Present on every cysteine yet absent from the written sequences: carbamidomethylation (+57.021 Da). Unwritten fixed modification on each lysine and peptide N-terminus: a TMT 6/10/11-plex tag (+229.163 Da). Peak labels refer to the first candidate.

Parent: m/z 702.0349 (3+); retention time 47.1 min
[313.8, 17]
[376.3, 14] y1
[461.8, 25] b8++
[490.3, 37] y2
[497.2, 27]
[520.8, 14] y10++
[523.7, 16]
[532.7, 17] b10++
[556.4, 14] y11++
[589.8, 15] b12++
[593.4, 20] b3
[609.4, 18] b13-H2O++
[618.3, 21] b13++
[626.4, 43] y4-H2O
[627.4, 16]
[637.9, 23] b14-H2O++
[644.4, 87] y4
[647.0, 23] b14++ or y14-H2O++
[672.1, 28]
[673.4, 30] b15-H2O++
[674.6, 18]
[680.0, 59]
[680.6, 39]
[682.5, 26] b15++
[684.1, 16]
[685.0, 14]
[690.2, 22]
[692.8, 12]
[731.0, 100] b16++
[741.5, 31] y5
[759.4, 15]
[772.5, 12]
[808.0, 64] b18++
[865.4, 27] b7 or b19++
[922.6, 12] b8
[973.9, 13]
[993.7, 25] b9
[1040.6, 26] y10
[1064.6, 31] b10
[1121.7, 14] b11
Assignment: SYLSGGAGAAGGGGAD[-18.0106]PGNK
Certainty: likely, 70%
Observed mass: 2103.083 Da

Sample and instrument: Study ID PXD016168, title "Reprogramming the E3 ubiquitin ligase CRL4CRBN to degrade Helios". Organism: Homo sapiens. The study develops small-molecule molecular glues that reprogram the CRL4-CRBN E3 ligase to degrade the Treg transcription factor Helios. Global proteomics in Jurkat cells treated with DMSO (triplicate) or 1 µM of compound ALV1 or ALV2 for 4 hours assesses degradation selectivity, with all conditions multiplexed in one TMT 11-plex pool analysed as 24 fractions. The sample: run type: fraction series; strain: Jurkat; material: cells; health: T-cell acute lymphoblastic leukemia cell line; time: 4 hours; tmt channels: vehicle (DMSO) x3, ALV1 1 µM, ALV2 1 µM; fraction: 12. The peptides come from proteins digested with trypsin. Instrument = Orbitrap Fusion Lumos; fragmentation = CID. Fragment m/z values are accurate only to about 0.5.